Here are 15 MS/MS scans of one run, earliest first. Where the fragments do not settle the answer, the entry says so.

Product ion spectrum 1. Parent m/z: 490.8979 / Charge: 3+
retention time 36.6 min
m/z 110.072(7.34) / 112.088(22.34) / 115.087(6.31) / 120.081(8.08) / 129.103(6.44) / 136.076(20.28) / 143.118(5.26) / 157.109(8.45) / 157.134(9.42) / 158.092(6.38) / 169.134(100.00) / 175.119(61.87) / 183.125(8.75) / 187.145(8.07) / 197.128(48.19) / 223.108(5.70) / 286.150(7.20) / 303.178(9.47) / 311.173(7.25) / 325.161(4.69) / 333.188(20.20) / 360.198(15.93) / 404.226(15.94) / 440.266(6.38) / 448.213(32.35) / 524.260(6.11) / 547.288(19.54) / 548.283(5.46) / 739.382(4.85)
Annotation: nothing assigned
Possible peptides: unidentified

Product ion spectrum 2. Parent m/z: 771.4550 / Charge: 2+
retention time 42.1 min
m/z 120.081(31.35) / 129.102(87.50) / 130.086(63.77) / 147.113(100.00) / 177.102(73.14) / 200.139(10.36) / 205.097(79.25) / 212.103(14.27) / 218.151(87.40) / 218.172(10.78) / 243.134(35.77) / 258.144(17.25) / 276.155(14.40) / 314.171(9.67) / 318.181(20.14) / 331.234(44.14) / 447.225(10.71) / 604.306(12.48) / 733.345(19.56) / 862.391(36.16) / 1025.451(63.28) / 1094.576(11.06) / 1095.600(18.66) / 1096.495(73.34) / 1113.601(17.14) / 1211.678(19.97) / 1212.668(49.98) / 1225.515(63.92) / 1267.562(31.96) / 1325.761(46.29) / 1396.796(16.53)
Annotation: nothing assigned
Possible peptides: no peptide assigned

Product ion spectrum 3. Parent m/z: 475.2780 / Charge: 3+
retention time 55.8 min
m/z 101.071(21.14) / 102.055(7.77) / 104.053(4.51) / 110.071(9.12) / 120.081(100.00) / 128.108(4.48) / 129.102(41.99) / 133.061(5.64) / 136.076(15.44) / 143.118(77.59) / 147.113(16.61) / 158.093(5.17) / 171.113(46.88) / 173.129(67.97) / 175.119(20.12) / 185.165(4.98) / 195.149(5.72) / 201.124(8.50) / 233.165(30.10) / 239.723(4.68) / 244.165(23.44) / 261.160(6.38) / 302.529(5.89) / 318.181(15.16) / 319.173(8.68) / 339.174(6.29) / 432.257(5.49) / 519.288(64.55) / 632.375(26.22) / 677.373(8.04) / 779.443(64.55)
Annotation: nothing assigned
Possible peptides: no peptide assigned

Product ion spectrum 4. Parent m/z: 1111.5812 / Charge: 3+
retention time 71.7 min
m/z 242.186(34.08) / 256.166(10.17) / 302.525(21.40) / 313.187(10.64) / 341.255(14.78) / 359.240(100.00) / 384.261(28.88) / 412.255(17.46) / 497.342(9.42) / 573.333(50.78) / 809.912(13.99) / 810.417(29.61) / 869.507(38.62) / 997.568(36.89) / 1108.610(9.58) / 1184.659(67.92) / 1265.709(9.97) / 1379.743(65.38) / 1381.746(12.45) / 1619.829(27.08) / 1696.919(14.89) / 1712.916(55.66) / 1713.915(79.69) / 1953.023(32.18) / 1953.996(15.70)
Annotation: nothing assigned
Possible peptides: unknown

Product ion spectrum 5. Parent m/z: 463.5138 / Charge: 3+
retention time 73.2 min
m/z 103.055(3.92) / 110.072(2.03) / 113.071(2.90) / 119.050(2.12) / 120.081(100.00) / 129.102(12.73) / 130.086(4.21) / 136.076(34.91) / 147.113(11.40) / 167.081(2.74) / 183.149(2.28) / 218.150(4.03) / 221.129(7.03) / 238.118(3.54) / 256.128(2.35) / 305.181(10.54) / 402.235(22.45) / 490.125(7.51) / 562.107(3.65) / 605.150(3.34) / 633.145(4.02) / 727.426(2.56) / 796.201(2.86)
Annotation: nothing assigned
Possible peptides: none found

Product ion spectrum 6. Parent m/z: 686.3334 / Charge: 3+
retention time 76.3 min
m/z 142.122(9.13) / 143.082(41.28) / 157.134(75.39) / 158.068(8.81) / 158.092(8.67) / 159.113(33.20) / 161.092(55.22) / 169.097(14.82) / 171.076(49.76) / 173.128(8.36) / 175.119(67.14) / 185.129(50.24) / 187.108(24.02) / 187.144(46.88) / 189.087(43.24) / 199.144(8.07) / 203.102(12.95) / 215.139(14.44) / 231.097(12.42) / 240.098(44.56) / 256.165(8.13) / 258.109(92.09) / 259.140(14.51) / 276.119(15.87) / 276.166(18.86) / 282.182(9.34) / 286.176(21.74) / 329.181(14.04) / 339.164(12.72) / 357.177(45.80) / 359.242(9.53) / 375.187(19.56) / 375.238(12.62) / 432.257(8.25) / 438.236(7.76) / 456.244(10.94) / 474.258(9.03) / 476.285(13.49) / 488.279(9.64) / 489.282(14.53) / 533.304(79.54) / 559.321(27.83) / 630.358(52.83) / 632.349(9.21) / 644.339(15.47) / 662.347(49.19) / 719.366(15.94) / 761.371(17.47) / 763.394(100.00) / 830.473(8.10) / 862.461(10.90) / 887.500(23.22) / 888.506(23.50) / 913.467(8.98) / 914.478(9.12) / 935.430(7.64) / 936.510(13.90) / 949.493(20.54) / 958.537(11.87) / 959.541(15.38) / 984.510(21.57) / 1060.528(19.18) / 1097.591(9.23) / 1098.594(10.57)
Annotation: nothing assigned
Possible peptides: no confident match

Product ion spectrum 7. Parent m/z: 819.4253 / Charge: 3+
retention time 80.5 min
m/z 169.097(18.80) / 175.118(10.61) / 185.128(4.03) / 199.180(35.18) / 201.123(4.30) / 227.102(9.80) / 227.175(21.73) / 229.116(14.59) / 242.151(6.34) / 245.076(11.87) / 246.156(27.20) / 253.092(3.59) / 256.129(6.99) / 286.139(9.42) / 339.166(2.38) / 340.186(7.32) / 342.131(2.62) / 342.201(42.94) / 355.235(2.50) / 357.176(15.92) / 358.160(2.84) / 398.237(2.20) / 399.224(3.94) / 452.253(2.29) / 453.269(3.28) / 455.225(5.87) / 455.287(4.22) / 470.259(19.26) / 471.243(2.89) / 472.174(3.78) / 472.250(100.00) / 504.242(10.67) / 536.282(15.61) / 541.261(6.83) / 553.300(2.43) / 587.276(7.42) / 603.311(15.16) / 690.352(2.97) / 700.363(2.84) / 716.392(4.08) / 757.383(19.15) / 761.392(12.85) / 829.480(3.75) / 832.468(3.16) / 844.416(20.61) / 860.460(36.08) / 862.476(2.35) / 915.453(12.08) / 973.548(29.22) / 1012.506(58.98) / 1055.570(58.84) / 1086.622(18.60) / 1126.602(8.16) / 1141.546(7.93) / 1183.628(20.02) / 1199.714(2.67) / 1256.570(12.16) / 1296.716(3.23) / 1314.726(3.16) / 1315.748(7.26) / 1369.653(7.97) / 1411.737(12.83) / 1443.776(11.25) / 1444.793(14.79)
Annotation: nothing assigned
Possible peptides: no confident match
Part of the spectrum fits: ALVHDPQVLLLDEPASGLDPEAR, 3+, precursor 819.10. Ions: y1 175.118, b2 185.128, y2 246.156, y4 472.250, b5 536.282, y5 587.276, y6 700.363, y7 757.383, b7 761.392, y8 844.416, b8 860.460, y9 915.453, b9 973.548, y10 1012.506, y11 1141.546, b11 1199.714, y12 1256.570, y13 1369.653, b13 1443.776

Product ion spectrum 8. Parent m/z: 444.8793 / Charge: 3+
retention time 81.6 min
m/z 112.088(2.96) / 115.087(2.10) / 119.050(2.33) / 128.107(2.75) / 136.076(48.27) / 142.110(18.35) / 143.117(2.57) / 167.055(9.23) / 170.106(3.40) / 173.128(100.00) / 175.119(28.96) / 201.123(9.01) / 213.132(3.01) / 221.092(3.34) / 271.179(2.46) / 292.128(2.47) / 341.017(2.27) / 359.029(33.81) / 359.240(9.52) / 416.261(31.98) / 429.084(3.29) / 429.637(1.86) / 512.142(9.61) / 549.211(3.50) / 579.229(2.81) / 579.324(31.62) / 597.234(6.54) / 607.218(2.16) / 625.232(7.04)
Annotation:
112.088,imm. R-NH3
136.076,imm. Y
175.119,y1
221.092,b2
271.179,y2-NH3
292.128,b3
359.240,y3
Possible peptides:
- GYASSQHQDAIR | very low

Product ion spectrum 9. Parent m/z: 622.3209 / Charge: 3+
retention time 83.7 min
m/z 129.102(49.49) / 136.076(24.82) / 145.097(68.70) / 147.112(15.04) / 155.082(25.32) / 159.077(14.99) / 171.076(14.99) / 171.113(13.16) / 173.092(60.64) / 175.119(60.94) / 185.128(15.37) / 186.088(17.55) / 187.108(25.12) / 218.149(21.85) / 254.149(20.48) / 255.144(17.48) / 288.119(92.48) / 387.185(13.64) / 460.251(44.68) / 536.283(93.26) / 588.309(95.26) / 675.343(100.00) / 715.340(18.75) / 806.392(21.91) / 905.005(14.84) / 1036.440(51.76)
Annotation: nothing assigned
Possible peptides: no peptide assigned
Part of the spectrum fits: TADVVSAALDDMSGATSPR, 3+, precursor 621.96. Ions: b2 173.092, y1 175.119, b3 288.119, b4 387.185, y4 460.251, y6 588.309, y7 675.343, y10 1036.440

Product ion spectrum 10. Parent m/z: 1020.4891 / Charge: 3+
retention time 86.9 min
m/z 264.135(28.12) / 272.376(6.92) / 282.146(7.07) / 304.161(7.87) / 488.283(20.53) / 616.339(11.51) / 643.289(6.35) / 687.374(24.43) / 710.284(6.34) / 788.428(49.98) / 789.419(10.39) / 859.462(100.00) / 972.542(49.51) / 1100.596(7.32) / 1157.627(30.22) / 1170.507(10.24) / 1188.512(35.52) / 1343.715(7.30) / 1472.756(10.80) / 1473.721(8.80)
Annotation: nothing assigned
Possible peptides: unidentified

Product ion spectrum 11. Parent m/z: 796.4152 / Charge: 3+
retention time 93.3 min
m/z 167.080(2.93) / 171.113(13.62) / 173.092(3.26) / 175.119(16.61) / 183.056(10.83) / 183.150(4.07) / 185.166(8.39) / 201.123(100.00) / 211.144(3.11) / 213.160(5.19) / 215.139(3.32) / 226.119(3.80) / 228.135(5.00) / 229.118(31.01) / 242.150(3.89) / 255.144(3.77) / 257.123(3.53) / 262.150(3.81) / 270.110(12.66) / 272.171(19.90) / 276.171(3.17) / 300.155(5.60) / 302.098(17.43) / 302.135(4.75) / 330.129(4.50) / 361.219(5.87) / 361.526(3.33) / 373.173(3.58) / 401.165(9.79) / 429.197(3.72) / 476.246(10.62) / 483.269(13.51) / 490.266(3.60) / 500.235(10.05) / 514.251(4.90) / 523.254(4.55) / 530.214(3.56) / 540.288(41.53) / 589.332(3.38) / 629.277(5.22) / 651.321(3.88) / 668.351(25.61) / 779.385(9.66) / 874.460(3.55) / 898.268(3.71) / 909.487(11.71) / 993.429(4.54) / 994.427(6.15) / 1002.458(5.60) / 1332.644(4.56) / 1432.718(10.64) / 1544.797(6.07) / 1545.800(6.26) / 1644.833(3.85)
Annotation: nothing assigned
Possible peptides: no reliable match

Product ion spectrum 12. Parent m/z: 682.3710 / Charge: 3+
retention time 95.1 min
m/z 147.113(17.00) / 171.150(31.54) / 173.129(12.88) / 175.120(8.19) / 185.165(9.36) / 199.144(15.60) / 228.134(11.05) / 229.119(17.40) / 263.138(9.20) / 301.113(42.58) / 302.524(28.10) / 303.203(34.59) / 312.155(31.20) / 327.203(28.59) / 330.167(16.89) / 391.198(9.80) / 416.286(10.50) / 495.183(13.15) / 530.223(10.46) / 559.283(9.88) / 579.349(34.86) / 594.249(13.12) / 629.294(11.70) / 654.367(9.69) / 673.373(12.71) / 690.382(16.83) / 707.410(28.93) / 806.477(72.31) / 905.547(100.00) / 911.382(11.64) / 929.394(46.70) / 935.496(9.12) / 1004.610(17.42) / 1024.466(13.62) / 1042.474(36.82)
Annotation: nothing assigned
Possible peptides: no reliable match
Part of the spectrum fits: QGDGATVGAGDLVVVQYLGVK, 3+, precursor 682.70. Ions: y1 147.113, b3 301.113, y3 303.203, y4 416.286, b6 530.223, y5 579.349, y6 707.410, y7 806.477, y8 905.547, b11 929.394, y9 1004.610, b12 1042.474

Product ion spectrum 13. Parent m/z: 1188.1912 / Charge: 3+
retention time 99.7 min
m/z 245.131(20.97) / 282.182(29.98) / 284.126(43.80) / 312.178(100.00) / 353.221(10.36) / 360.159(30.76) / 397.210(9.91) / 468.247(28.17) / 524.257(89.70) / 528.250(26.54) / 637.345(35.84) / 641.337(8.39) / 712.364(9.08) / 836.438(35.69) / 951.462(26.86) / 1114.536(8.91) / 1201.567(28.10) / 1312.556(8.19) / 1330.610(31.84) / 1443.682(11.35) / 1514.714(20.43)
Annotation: nothing assigned
Possible peptides: not identified

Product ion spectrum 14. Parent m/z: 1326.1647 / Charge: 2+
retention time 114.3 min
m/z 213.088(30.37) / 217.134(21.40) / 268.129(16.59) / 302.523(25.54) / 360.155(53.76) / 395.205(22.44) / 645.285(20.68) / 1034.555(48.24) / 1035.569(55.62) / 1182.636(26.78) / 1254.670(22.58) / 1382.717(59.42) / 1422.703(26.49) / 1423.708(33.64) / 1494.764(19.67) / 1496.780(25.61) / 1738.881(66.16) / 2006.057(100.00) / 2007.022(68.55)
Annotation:
645.285,b6
1494.764,b14
2007.022,y17
Possible peptides:
- DADLTEPDGRIVLVRHGETEWSR | very low
- DADLTEPDGRLVLVRHGETEWSR | very low
Leucine and isoleucine cannot be told apart here.

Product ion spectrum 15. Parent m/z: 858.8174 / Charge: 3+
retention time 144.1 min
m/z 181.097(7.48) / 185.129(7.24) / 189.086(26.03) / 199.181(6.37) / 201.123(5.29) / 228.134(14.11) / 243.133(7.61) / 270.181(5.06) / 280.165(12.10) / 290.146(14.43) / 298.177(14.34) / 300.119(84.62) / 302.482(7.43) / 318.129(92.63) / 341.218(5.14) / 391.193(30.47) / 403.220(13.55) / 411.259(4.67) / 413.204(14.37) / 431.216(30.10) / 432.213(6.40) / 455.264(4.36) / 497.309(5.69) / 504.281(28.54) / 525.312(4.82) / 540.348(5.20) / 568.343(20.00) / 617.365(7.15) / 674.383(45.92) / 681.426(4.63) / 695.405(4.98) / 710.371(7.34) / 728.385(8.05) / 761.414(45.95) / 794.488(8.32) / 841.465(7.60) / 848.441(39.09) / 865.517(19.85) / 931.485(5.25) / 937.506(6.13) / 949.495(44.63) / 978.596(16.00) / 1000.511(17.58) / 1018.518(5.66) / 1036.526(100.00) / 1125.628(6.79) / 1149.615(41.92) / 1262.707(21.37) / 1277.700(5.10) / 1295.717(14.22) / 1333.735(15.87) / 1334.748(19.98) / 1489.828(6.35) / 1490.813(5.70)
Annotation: nothing assigned
Possible peptides: no peptide assigned

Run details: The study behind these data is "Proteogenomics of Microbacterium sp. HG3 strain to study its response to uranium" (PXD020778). The sample originates from Microbacterium sp. The study examines the proteome of Microbacterium sp. HG3 exposed to 10 µM uranyl nitrate compared with unexposed control cultures. Samples were taken 30 min, 4 h and 24 h after exposure, and spectra were searched against a protein database derived from the strain's complete genome. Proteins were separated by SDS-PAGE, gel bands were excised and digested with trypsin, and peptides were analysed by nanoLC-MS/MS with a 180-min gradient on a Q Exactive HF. Recorded for this sample: strain: HG3. Digestion: trypsin. Instrument | Q Exactive HF.